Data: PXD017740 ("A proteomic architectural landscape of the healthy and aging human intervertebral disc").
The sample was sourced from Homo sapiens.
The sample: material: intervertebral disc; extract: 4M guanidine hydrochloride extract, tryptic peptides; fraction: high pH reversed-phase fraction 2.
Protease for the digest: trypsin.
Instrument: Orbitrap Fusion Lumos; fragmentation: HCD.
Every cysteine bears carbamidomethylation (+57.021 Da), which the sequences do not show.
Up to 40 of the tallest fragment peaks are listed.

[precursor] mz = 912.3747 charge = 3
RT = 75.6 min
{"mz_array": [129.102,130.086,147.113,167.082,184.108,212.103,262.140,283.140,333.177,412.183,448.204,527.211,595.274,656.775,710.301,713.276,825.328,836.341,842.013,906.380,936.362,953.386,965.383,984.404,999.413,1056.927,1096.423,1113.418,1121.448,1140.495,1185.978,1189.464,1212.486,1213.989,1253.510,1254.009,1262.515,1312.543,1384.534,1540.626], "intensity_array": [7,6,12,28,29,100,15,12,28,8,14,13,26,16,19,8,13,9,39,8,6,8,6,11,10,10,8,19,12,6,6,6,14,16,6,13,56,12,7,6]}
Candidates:
#1 PNPGQEDADRDGVGDVCQDDFDADK - 0.99
Modifications: only the fixed ones
Calculated mass: 2734.1049 Da
Precursor error: -1.0 ppm
Source protein: Cartilage oligomeric matrix protein (COMP, P49747)
Protein's organism: Homo sapiens
Precursor neutral mass: 2734.102 Da
Termini: one end was not made by the enzyme
Marked peaks:
y1	147.113
y2	262.140
y3	333.177
y4	448.204
y5	595.274
y6	710.301
y7	825.328
y8	953.386
y9	1113.418
y10	1212.486
y12	1384.534
y14	1540.626
y16++	906.380
y18++	999.413
y19++	1056.927
y20++	1121.448
y22++	1213.989
y23++	1262.515
y23+++	842.013
b2	212.103
y1-H2O	129.102
y1-NH3	130.086
y8-NH3	936.362
y23-H2O++	1253.510
y23-NH3++	1254.009
a2	184.108
int. PGQ	283.140
int. PGQE	412.183
int. PGQED	527.211